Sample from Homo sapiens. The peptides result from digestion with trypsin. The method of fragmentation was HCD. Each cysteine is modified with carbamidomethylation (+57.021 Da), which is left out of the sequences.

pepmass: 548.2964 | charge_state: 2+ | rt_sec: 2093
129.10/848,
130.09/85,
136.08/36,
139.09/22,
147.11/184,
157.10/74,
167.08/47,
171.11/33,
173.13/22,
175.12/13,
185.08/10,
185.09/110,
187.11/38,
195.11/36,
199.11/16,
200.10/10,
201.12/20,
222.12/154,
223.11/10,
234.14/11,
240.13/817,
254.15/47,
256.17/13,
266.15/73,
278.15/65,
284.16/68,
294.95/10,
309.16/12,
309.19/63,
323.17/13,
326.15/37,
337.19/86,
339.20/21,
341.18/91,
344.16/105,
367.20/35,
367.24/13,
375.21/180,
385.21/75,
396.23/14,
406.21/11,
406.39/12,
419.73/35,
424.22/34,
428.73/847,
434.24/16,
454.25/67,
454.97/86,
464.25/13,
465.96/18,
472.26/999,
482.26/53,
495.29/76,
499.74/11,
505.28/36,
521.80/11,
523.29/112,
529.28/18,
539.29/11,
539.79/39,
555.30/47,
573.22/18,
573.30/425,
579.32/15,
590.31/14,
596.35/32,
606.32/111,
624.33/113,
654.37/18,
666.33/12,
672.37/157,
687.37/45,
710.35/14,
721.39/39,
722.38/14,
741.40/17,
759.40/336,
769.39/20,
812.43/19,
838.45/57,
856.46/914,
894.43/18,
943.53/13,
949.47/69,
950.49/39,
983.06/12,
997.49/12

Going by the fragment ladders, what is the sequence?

The precursor has m/z 548.2964 and charge 2+, which gives a neutral mass of 1094.578 Da.

For the y series, read from the C-terminus and start from water plus a proton (19.018):
y1 147.11: +128.09 = K
y2 278.15: +131.04 = M
y3 375.21: +97.06 = P
y4 472.26: +97.05 = P
y5 573.30: +101.04 = T
y6 672.37: +99.07 = V
y7 759.40: +87.03 = S
y8 856.46: +97.06 = P
The gap from the last y ion to the whole peptide (MH+) is 239.13, which corresponds to a stretch of undetermined residues

We read the b series from the N-terminus, starting from a proton (1.007):
b? 240.13: +239.12 = a stretch of undetermined residues
b? 337.19: +97.06 = P
b? 424.22: +87.03 = S
b? 523.29: +99.07 = V
b? 624.33: +101.04 = T
b? 721.39: +97.06 = P
b? 949.47: +228.08 = a mass that would fit M + P, or N + N
Gap from the last b ion to MH+ - H2O: 128.10 = K

What the steps support is [239.12]PSVTPPMK; they leave the rest open.

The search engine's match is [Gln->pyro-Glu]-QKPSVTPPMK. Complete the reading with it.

239.12: [Gln->pyro-Glu]-QK, 239.127 by calculation
Peptide mass: 1094.579 Da (calculated).

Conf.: confident
Ions assigned:
- 129.10: y1-H2O
- 130.09: y1-NH3
- 147.11: y1
- 157.10: internal PS-CO
- 167.08: internal PS-H2O
- 171.11: internal TP-CO
- 173.13: internal VT-CO
- 185.09: internal PS
- 187.11: internal SV
- 195.11: internal PP
- 199.11: internal TP
- 201.12: internal VT
- 222.12: b2-H2O
- 223.11: b2-NH3
- 240.13: b2
- 266.15: internal PSV-H2O
- 278.15: y2
- 284.16: internal PSV
- 309.19: a3
- 326.15: internal PPM
- 337.19: b3
- 375.21: y3
- 385.21: internal PSVT
- 406.21: b4-H2O
- 419.73: y8-H2O 2+
- 424.22: b4
- 428.73: y8 2+
- 454.25: y4-H2O
- 472.26: y4
- 482.26: internal PSVTP
- 495.29: a5
- 505.28: b5-H2O
- 523.29: b5
- 539.29: parent-H2O 2+
- 555.30: y5-H2O
- 573.30: y5
- 579.32: internal PSVTPP
- 606.32: b6-H2O
- 624.33: b6
- 654.37: y6-H2O
- 672.37: y6
- 721.39: b7
- 741.40: y7-H2O
- 759.40: y7
- 838.45: y8-H2O
- 856.46: y8
- 949.47: b9